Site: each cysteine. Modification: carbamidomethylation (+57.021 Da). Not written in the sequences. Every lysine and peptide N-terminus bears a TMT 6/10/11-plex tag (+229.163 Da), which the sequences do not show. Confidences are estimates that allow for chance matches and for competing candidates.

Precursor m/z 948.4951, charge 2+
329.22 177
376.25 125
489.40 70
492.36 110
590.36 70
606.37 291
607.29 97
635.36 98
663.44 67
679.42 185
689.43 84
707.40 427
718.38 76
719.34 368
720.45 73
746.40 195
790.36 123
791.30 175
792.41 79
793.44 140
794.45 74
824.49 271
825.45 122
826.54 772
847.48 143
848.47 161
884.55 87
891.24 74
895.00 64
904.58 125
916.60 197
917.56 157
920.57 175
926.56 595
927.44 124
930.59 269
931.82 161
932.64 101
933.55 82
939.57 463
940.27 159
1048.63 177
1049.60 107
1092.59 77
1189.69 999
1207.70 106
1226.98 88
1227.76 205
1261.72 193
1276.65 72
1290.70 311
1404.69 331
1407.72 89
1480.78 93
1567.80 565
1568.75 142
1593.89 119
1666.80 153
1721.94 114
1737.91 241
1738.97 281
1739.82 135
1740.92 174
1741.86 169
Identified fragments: [(904.58, "y7"), (1092.59, "y9"), (1189.69, "y10"), (1290.70, "y11"), (1404.69, "y12"), (1567.80, "y13"), (329.22, "b1"), (492.36, "b2"), (606.37, "b3"), (707.40, "b4"), (1207.70, "b9"), (1480.78, "b11"), (1593.89, "b12"), (1721.94, "b13"), (1276.65, "b10-18"), (679.42, "a4"), (689.43, "y5 or b4-18"), (939.57, "parent-18^2+"), (607.29, "b3 M+1"), (1568.75, "y13 M+1")]
Possible identities: {"VYNTPSTSQSWLQR": "99%"}
Elemental formula: C81[13C]4H131N22[15N]O26; Calculated monoisotopic mass: 1894.9740 Da; Intensity explained: 40%; Bonds covered: 10 of 13; Protein's organism: Homo sapiens; Measured neutral mass: 1894.976 Da

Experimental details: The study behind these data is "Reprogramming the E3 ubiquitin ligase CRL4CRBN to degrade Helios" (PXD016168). The sample derives from Homo sapiens. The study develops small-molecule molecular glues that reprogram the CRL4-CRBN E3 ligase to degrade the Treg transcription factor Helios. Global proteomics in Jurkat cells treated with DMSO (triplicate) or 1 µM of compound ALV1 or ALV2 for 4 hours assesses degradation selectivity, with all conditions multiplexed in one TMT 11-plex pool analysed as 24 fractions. Sample details: run type: fraction series; strain: Jurkat; material: cells; health: T-cell acute lymphoblastic leukemia cell line; time: 4 hours; tmt channels: vehicle (DMSO) x3, ALV1 1 µM, ALV2 1 µM; fraction: 8. Protease: trypsin. How were the spectra acquired? On Orbitrap Fusion Lumos, using CID. The fragment scans are low resolution (about ±0.5 m/z).